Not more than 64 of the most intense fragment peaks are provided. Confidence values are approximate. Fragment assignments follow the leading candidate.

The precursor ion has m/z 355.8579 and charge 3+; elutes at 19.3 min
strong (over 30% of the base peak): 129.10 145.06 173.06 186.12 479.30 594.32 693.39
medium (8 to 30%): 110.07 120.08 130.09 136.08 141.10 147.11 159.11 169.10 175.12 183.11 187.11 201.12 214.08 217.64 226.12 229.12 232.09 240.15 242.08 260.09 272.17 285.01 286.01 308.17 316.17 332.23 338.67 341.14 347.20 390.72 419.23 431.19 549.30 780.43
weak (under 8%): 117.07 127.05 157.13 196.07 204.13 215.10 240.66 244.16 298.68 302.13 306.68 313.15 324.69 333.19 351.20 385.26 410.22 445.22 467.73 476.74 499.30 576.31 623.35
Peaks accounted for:
* 594.32 = y4
* 479.30 = y3
* 129.10 = y1-H2O
* 693.39 = y5
* 260.09 = int. DGS
* 332.23 = y2
* 201.12 = a2
* 147.11 = y1
* 242.08 = int. DGS-H2O
* 120.08 = Imm-F
* 130.09 = y1-NH3
* 229.12 = b2
* 419.23 = y7++
* 780.43 = y6
* 390.72 = y6++
* 240.15 = y3++
* 347.20 = y5++
* 476.74 = y8++
* 576.31 = y4-H2O
* 410.22 = y7-H2O++
* 467.73 = y8-H2O++
* 302.13 = int. SVD
Ranking:
1. LDGSVDFK(+57.02)K (prob. 0.75)
Observed mass: 1064.552 Da

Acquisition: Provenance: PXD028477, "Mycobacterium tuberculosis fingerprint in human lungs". The study covers Homo sapiens and Mycobacterium tuberculosis H37Rv. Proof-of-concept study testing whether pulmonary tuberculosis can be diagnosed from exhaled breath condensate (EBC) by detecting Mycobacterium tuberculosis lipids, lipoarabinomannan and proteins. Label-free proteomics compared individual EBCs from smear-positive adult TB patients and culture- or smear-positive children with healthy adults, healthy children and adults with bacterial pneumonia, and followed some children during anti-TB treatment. Sample conditions: material: exhaled breath condensate; extract: total protein, trypsin digest. The protease here was trypsin. Acquired on Q Exactive HF-X.